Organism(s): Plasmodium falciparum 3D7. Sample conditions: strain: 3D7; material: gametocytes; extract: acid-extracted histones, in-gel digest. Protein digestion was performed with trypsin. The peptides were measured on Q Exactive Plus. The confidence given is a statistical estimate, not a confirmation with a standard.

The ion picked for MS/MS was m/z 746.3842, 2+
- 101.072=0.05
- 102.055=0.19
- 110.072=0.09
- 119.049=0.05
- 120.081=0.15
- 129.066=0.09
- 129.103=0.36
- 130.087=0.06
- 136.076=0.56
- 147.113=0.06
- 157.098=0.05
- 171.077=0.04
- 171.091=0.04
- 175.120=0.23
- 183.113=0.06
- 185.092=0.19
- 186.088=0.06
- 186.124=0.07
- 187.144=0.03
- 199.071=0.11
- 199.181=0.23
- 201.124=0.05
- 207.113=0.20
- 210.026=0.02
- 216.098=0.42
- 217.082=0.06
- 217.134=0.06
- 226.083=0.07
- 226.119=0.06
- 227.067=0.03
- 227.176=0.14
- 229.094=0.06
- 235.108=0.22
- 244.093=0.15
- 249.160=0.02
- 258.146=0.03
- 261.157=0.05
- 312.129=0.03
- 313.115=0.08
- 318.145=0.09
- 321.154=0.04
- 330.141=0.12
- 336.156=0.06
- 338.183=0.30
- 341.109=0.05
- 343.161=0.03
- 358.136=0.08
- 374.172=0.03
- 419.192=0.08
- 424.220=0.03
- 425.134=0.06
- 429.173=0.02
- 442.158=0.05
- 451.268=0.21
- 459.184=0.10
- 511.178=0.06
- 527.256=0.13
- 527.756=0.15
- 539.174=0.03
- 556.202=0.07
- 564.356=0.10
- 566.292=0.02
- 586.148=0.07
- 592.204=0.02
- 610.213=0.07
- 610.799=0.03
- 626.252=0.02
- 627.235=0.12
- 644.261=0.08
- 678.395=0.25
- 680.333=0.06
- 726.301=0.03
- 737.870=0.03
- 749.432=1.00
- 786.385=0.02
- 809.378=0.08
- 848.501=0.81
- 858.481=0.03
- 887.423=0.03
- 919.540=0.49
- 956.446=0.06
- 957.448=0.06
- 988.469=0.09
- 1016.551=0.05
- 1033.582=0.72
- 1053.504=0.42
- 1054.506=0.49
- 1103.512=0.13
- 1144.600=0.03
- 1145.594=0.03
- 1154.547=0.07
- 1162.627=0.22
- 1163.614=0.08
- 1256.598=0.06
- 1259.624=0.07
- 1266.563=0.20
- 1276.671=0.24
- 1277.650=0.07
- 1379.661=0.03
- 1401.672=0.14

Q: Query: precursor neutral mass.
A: It comes to 1490.754 Da, via (m/z − 1.00728) × 2.

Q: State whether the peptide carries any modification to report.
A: None.

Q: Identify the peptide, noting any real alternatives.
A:
* TNNENAVANIIYR 0.99

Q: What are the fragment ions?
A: 175.12 [y1 +R]; 338.18 [y2 +Y]; 451.27 [y3 +I]; 564.36 [y4 +I]; 678.40 [y5 +N]; 749.43 [y6 +A]; 848.50 [y7 +V]; 919.54 [y8 +A]; 1033.58 [y9 +N]; 1162.63 [y10 +E]; 1276.67 [y11 +N]; 216.10 [b2 +TN]; 330.14 [b3 +N]; 459.18 [b4 +E]; 644.26 [b6 +NA]; 321.15 [y2-17]; 1016.55 [y9-17]; 1145.59 [y10-17]; 199.07 [b2-17]; 312.13 [b3-18]; 313.12 [b3-17]; 442.16 [b4-17]; 556.20 [b5-17]; 626.25 [b6-18]; 627.24 [b6-17]; 726.30 [b7-17]; 737.87 [p-17(2+)]; 186.09 [int. NA]; 199.18 [int. II-28]; 226.08 [int. NE-18]; 227.18 [int. II]; 229.09 [int. NN]; 244.09 [int. NE]; 358.14 [int. NNE]; 429.17 [int. NENA]; 102.06 [Imm-E]; 136.08 [Imm-Y]

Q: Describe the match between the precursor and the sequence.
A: Calculated m/z: 746.3812; error: +4.1 ppm.

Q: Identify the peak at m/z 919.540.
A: m/z 919.540 is assigned as y8, that is, the last 8 residues (AVANIIYR), charge 1+.